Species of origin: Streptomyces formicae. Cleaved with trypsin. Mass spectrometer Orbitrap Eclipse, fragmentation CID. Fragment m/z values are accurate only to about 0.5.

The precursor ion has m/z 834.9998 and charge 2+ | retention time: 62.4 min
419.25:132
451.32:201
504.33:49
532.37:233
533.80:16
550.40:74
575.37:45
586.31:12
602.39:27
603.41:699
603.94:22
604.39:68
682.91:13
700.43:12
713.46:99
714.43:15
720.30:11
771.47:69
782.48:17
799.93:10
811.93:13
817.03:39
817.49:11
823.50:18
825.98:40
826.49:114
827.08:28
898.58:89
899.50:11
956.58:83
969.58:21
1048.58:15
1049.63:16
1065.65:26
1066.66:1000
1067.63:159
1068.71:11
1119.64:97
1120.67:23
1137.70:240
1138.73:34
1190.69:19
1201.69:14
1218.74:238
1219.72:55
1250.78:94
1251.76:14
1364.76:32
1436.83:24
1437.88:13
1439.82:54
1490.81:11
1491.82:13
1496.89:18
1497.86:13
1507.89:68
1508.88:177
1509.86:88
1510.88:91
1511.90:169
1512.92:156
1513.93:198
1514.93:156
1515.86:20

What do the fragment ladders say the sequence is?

The precursor sits at m/z 834.9998 with charge 2+, so the neutral mass is 1667.985 Da.

Reading the y ions from the C-terminus, with water plus a proton (19.018) as the start:
y1 451.32: +432.30 = K(+304.21)
y2 550.40: +99.08 = V
y3 713.46: +163.06 = Y
y5 898.58: +185.12 = a gap, perhaps A + N, or G + Q
y6 969.58: +71.00 = A
y7 1066.66: +97.08 = P
y8 1137.70: +71.04 = A
y9 1250.78: +113.08 = L/I
Difference between MH+ and the last y ion: 418.21 = N with the terminal +304.21

Reading the b ions from the N-terminus, with a proton (1.007) as the start:
b1 419.25: +418.24 = N with the terminal +304.21
b2 532.37: +113.12 = L/I
b3 603.41: +71.04 = A
b5 771.47: +168.06 = a gap, perhaps A + P
b7 956.58: +185.11 = a gap, perhaps A + N, or G + Q
b8 1119.64: +163.06 = Y
b9 1218.74: +99.10 = V
Gap from the last b ion to MH+ - H2O: 432.24 = K(+304.21)

Combined: [+304.2071]-NLAPA<185.11>YVK[+304.2071]. These steps give only the mass of each gap. L = Leu or Ile.

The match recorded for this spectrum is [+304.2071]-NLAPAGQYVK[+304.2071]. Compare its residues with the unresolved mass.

185.11 Da is GQ, whose residues add up to 185.080.
The peptide's calculated mass is 1667.986 Da.

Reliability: confident, 99%
Fragment assignments:
451.32,y1
550.40,y2
713.46,y3
898.58,y5
969.58,y6
1066.66,y7
1137.70,y8
1250.78,y9
419.25,b1
532.37,b2
603.41,b3
771.47,b5
956.58,b7
1119.64,b8
1218.74,b9
504.33,a2
575.37,a3
825.98,precursor-H2O++
714.43,y3 isotope
899.50,y5 isotope
1067.63,y7 isotope
1138.73,y8 isotope
1219.72,b9 isotope
1251.76,y9 isotope